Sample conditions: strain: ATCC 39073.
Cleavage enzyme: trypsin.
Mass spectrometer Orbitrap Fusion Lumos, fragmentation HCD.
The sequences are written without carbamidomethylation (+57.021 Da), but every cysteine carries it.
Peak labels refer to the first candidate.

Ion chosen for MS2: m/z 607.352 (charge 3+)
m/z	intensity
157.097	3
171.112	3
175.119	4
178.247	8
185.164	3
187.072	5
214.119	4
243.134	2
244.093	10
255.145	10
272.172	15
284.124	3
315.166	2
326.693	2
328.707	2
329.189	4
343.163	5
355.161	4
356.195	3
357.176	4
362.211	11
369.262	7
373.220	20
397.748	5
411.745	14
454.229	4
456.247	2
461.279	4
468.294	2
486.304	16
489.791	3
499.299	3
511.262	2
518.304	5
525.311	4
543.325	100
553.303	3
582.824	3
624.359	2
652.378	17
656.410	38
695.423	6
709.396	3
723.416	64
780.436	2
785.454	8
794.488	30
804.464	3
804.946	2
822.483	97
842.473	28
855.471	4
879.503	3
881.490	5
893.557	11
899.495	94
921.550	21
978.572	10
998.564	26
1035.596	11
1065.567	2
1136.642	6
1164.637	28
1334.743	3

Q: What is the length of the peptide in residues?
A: Residues: 18.

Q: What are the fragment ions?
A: 157.10 [internal-VG], 171.11 [internal-AV], 175.12 [y(1)], 185.16 [a(2)], 187.07 [internal-GE], 214.12 [internal-VGG], 243.13 [internal-EL], 244.09 [internal-GGE], 255.15 [y(2)-17], 272.17 [y(2)], 284.12 [internal-PGE], 326.69 [b(6)^2], 328.71 [y(6)^2], 343.16 [internal-VGGE], 355.16 [internal-PGEA], 356.20 [y(3)-17], 357.18 [internal-GEAV], 362.21 [b(7)^2], 369.26 [b(3)], 373.22 [y(3)], 411.75 [b(8)^2], 454.23 [internal-PGEAV], 461.28 [b(9)^2], 468.29 [y(4)-18], 486.30 [y(4)], 489.79 [b(10)^2], 518.30 [b(11)^2], 525.31 [y(5)-18], 543.33 [y(5)], 582.82 [b(12)^2], 652.38 [b(6)], 656.41 [y(6)], 695.42 [a(7)], 723.42 [b(7)], 785.45 [y(7)], 794.49 [a(8)], 822.48 [b(8)], 842.47 [y(8)], 881.49 [y(9)-18], 893.56 [a(9)], 899.50 [y(9)], 921.55 [b(9)], 978.57 [b(10)], 998.56 [y(10)], 1035.60 [b(11)], 1136.64 [a(12)], 1164.64 [b(12)], 1334.74 [b(14)]

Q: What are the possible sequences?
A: {"VIRPGEAVVGGELGLTPR": "99%"}

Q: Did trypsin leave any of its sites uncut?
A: None present.

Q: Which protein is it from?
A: ATPases with chaperone activity, ATP-binding subunit (Moth_0162, Q2RM39), residues 65 to 82 (not unique: other genes encoding it, 1).

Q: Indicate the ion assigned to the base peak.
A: You are looking at y(5) at m/z 543.325, which corresponds to the last 5 residues (GLTPR), charge 1+.